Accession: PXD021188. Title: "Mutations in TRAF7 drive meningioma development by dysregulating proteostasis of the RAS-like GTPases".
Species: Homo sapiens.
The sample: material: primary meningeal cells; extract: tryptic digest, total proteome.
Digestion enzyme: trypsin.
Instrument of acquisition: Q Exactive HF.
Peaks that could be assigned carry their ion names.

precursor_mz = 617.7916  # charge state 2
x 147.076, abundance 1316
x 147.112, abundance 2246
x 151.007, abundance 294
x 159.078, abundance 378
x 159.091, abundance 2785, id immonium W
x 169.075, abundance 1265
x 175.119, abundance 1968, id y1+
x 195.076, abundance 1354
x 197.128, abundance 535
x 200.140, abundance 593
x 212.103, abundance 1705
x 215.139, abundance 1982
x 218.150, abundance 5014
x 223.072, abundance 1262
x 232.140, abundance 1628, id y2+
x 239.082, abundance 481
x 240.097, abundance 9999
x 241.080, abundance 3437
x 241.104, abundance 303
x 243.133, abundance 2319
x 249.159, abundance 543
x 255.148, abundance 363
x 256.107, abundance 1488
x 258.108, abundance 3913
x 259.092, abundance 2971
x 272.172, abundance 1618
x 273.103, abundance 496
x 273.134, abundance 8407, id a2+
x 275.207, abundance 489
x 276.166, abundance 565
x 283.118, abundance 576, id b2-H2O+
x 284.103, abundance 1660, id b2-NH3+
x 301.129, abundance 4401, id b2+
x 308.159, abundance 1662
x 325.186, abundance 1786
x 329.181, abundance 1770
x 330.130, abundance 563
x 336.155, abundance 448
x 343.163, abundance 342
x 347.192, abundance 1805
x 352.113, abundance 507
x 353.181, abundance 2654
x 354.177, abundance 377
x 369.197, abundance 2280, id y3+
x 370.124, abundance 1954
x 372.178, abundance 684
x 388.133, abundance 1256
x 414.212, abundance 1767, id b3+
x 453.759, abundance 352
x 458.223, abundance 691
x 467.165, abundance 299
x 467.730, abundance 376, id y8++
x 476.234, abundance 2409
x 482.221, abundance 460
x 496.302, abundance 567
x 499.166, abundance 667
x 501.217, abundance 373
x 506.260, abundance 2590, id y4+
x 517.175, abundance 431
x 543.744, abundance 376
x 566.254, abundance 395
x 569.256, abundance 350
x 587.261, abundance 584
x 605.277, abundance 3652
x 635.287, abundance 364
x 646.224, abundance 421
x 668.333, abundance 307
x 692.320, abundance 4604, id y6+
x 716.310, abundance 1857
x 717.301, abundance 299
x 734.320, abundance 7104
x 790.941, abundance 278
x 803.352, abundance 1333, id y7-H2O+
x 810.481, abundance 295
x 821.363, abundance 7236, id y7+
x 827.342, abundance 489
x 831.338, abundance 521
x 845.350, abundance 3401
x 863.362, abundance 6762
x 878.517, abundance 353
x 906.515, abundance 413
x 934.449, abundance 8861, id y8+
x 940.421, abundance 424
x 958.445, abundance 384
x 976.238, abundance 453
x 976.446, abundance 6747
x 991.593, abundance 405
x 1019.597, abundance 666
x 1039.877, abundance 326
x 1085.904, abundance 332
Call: NWLEGEHHGR - almost certain
Calculated monoisotopic mass: 1233.5639 Da
Error: +3.8 ppm
Explained intensity: 32%
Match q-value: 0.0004
From protein: Vinexin (SORBS3, O60504)
Location: 416-425
Taxon: Homo sapiens
Precursor neutral mass: 1233.569 Da